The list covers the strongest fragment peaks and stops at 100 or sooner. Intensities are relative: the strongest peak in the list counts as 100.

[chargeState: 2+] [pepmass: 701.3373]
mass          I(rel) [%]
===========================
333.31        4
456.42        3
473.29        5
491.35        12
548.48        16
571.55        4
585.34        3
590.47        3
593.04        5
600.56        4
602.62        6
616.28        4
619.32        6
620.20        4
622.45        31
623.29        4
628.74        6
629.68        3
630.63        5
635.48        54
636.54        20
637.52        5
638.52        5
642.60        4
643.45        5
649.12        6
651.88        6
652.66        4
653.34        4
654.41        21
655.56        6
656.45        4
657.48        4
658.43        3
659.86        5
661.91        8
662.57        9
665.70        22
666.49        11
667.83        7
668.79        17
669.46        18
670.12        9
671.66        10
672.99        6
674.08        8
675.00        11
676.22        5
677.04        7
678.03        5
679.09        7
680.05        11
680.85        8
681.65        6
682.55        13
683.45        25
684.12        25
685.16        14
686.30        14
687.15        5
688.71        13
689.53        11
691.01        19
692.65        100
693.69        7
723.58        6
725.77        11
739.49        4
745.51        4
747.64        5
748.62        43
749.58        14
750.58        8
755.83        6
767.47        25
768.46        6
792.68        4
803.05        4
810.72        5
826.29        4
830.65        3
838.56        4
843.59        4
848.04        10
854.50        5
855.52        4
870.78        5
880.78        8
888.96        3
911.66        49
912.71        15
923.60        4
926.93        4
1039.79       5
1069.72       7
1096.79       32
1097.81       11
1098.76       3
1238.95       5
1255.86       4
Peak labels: 333.31: y3 +SVK | 548.48: y5 +SQ | 635.48: y6 +S | 748.62: y7 +I | 911.66: y8 +Y | 1039.79: y9 +Q | 1096.79: y10 +G | 622.45: y11^2 +M[Oxidation] | 491.35: b5 | 654.41: b6 +Y | 767.47: b7 +I | 854.50: b8 +S | 1069.72: b10 +SQ | 473.29: b5-H2O | 923.60: b9-H2O | 739.49: a7 | 692.65: parent-H2O^2 | 636.54: y6 13C | 655.56: b6 13C | 749.58: y7 13C | 768.46: b7 13C | 912.71: y8 13C | 1097.81: y10 13C
Suggested sequence: ASM[Oxidation]GQYISSQSVK
Est. probability: 0.99
Other possibilities: none found
PTMs: oxidation on M3
Molecular formula: C58H96N16O22S
Precursor mass error: -0.4 ppm
Bond coverage: 8 of 12
Neutral mass: 1400.660 Da

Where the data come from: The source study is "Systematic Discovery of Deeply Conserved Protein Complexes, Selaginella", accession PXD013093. The biological source of the sample is Selaginella moellendorffii. Conditions of this sample: run type: fraction series; material: green tissue; extract: native protein extract, size exclusion chromatography; fraction: SEC fraction 05. Enzyme used for proteolysis: trypsin. Instrument used: Orbitrap Fusion Lumos. Fragment masses are of low resolution, good to about 0.5 m/z.